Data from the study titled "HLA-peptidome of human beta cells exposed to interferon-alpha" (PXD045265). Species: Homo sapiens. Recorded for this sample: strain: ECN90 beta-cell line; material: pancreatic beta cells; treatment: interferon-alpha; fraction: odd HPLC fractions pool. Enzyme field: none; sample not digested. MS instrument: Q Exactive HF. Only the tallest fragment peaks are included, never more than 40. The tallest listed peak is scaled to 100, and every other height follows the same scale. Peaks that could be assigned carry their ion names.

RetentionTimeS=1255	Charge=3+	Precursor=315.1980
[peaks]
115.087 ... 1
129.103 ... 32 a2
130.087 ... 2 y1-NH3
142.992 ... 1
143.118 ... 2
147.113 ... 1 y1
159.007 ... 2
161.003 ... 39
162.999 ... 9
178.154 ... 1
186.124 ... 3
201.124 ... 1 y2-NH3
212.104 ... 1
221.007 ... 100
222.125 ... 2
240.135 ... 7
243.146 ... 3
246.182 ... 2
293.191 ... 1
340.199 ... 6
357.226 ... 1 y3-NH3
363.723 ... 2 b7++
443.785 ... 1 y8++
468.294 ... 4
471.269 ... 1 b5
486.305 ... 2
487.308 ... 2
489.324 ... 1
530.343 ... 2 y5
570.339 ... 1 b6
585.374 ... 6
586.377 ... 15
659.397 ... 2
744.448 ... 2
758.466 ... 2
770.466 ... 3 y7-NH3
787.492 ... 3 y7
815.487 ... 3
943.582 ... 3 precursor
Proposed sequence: GVRTGVRAK [99%]
Modified residues: none | Chemical formula: C39H74N16O11 | Calculated monoisotopic mass: 942.5723 Da | Precursor mass error: -0.1 ppm | Cleavages seen: 7 of 8 | Precursor neutral mass: 942.572 Da | Order taken from the database: R3-T4